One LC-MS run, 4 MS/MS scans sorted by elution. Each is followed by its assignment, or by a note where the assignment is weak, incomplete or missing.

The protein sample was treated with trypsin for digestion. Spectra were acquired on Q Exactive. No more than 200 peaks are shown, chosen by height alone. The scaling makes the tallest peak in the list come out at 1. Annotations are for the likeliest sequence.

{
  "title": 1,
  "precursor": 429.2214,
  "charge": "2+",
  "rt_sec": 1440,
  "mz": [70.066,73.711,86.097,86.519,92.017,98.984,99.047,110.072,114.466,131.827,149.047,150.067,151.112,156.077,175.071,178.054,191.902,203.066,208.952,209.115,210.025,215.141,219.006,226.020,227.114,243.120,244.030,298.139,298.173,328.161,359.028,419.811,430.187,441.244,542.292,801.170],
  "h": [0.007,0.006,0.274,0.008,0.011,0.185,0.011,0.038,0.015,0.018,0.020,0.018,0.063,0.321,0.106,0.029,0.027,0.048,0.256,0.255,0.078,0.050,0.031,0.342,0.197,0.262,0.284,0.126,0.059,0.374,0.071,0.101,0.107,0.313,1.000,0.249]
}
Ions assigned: 156.077 [y1], 227.114 [y2], 328.161 [y3], 441.244 [y4], 542.292 [y5], 203.066 [b2], 298.139 [b3-H2O], 175.071 [a2], 215.141 [int. IT], 86.097 [imm(L/I)], 110.072 [imm(H)]
Peptide call: DSITITAH
Match confidence: 0.99
Molecular formula: C36H60N10O14
Precursor error: -0.9 ppm
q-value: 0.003

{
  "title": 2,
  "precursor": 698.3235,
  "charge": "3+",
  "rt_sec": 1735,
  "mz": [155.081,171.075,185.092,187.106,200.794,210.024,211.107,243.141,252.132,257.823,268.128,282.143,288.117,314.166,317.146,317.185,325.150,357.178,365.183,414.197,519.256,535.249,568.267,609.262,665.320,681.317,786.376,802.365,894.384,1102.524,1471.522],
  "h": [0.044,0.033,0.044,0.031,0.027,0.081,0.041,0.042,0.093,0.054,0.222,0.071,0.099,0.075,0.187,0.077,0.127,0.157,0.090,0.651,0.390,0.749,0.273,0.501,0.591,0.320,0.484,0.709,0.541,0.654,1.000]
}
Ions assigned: 894.384 [y9]
Peptide call: NNGVYIVYM[+15.9949]GAADSSNDGTK via the M+1 peak
Match confidence: 0.40
Runners-up: SPKDSEQSVHREEHDANK (prob. 0.15); NN[+0.9840]GVYIVYM[+15.9949]GAADSSNDGTK (prob. 0.10)

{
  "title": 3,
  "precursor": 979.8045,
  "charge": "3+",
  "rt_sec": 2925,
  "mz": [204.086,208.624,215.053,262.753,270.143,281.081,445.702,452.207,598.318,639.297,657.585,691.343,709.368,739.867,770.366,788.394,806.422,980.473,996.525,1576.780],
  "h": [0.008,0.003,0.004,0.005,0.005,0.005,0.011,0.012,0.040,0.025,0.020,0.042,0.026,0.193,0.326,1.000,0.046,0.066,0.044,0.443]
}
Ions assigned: 770.366 [y7], 996.525 [y9], 691.343 [y12^2+], 739.867 [y13^2+], 788.394 [y14^2+], 709.368 [int. PPC[+57.0215]QLL]
Peptide call: TC[+57.0215]TDIEGITSGVQPPPC[+57.0215]QLLPDQGPEK
Match confidence: 0.60

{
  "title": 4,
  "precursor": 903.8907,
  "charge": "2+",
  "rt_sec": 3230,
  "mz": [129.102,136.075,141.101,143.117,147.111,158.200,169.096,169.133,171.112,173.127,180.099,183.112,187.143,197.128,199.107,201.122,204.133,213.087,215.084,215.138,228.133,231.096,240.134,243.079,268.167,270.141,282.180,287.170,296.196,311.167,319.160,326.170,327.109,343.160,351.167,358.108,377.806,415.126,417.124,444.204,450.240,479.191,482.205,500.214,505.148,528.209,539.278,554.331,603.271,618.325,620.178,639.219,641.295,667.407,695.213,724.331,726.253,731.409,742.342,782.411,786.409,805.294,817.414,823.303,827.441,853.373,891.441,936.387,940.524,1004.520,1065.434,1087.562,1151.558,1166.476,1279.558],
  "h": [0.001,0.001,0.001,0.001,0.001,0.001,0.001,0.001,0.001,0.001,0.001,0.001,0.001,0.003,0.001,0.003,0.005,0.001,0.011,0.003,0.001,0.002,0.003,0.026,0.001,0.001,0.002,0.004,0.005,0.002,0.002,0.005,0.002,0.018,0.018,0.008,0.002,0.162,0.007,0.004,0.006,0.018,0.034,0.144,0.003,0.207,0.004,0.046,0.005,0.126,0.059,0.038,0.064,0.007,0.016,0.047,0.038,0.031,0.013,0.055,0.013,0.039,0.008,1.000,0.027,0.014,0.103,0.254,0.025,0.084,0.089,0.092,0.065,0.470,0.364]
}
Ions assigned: 147.111 [y1], 204.133 [y2], 319.160 [y3], 479.191 [y4], 639.219 [y5], 726.253 [y6], 823.303 [y7], 936.387 [y8], 1065.434 [y9], 1166.476 [y10], 1279.558 [y11], 243.079 [b2], 358.108 [b3], 415.126 [b4], 528.209 [b5], 641.295 [b6], 742.342 [b7], 129.102 [y1-H2O], 805.294 [y7-H2O], 724.331 [b7-H2O], 853.373 [b8-H2O], 215.084 [a2], 500.214 [a5], 143.117 [int. GI-CO], 171.112 [int. GI], 187.143 [int. IT-CO], 197.128 [int. IT-H2O], 213.087 [int. TE-H2O], 215.138 [int. IT], 231.096 [int. TE], 505.148 [int. PSC[+57.0215]C[+57.0215]], 620.178 [int. PSC[+57.0215]C[+57.0215]D]
Peptide call: C[+39.9949]VDGIITEIPSC[+57.0215]C[+57.0215]DGK
Match confidence: 0.75